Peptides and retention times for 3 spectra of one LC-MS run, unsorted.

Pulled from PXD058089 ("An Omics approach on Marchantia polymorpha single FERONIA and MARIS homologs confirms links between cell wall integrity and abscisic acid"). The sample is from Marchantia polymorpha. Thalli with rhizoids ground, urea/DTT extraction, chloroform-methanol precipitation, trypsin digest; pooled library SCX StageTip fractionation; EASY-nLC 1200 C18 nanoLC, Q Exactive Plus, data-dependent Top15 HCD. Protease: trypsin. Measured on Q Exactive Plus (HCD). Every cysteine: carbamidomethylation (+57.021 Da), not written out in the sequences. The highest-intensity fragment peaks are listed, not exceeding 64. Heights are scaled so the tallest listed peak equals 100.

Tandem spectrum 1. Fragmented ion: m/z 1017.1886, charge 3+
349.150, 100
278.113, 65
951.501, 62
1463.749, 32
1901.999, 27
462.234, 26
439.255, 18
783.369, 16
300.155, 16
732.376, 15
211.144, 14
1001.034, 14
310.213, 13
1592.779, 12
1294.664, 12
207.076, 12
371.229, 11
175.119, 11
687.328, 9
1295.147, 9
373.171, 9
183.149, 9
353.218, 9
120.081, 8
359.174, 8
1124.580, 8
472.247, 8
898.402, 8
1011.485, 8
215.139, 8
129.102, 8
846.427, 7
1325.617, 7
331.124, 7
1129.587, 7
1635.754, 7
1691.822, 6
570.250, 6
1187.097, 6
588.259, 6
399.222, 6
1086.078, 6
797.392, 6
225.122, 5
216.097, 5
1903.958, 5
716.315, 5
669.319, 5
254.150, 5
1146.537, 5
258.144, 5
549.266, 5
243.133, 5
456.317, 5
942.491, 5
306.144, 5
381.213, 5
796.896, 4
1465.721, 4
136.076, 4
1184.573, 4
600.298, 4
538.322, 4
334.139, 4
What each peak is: 175.119 is y1, 783.369 is y7, 898.402 is y8, 1011.485 is y9, 1124.580 is y10, 1463.749 is y13, 732.376 is y13^2+, 1592.779 is y14, 796.896 is y14^2+, 846.427 is y15^2+, 1901.999 is y17, 951.501 is y17^2+, 1001.034 is y18^2+, 1086.078 is y20^2+, 1129.587 is y21^2+, 1294.664 is y24^2+, 207.076 is b1, 278.113 is b2, 349.150 is b3, 462.234 is b4, 549.266 is b5, 942.491 is y17-18^2+, 183.149 is PI-28 internal, 211.144 is PI internal, 215.139 is EI-28 internal, 216.097 is SQ internal, 225.122 is EI-18 internal, 243.133 is EI internal, 258.144 is SGL internal, 310.213 is LVP internal, 331.124 is SQD internal, 373.171 is DSGL internal, 399.222 is LLDG internal, 439.255 is PIVE internal, 136.076 is imm. Y, 797.392 is y14^2+ iso1
Suggested sequence: (carb)-YAAISQDSGLVPIVEPEILLDGEHGIDR, 90%
RT (min): 98.3

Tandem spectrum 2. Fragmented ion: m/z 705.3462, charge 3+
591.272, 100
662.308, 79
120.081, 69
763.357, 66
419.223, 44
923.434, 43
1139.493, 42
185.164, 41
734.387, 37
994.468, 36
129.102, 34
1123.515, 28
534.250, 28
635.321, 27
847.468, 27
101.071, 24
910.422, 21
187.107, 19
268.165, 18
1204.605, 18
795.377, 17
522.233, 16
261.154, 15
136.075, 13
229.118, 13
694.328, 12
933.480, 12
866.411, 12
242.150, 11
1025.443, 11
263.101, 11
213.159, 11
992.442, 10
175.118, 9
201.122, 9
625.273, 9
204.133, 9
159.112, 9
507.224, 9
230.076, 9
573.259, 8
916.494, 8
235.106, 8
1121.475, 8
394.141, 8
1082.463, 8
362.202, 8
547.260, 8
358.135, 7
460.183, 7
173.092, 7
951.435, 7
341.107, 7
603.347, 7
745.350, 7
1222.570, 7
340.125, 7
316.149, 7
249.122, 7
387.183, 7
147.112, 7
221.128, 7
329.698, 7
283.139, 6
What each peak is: 147.112 is y1, 204.133 is y2, 261.154 is y3, 362.202 is y4, 419.223 is y5, 534.250 is y6, 591.272 is y7, 662.308 is y8, 763.357 is y9, 910.422 is y10, 1025.443 is y11, 1082.463 is y12, 1139.493 is y13, 951.435 is y19^2+, 213.159 is b2, 603.347 is b5, 734.387 is b6, 847.468 is b7, 1204.605 is b11, 129.102 is y1-18, 187.107 is y2-17, 173.092 is y4-17^2+, 573.259 is y7-18, 745.350 is y9-18, 1121.475 is y13-18, 625.273 is y14-18^2+, 185.164 is a2, 221.128 is FT-28 internal, 230.076 is GGD internal, 235.106 is DF-28 internal, 242.150 is IQ internal, 249.122 is FT internal, 263.101 is DF internal, 358.135 is QGGD internal, 394.141 is DFM internal, 507.224 is DFMI internal, 522.233 is KDFM internal, 101.071 is imm. Q, 120.081 is imm. F
Suggested sequence: VIKDFMIQGGDFTAGN(deam)GTGGK, 99%
RT (min): 76.5

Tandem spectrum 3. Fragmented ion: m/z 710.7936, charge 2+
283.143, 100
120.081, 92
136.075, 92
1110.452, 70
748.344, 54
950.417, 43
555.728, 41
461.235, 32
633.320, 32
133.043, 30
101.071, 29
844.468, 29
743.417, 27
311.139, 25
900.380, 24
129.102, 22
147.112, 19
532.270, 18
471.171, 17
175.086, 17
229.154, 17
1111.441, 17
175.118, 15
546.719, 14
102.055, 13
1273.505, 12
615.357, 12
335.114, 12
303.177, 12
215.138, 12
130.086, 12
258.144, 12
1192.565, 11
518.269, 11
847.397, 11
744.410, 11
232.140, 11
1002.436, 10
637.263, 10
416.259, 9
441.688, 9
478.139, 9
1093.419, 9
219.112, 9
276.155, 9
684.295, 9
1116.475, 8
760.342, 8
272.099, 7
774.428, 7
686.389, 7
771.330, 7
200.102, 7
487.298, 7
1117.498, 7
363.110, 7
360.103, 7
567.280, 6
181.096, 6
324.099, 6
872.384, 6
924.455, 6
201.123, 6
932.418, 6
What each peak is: 147.112 is y1, 276.155 is y2, 461.235 is y4, 532.270 is y5, 633.320 is y6, 748.344 is y7, 950.417 is y8, 1110.452 is y9, 555.728 is y9^2+, 1273.505 is y10, 637.263 is y10^2+, 311.139 is b2, 471.171 is b3, 129.102 is y1-18, 130.086 is y1-17, 258.144 is y2-18, 932.418 is y8-18, 1093.419 is y9-17, 546.719 is y9-18^2+, 283.143 is a2, 324.099 is YC internal, 335.114 is CW(ox)-28 internal, 363.110 is CW(ox) internal, 478.139 is CW(ox)D internal, 101.071 is imm. Q, 102.055 is imm. E, 120.081 is imm. F, 133.043 is imm. C(cam), 136.075 is imm. Y
Suggested sequence: FYCW(ox)DTAGQEK, 90%
RT (min): 53.2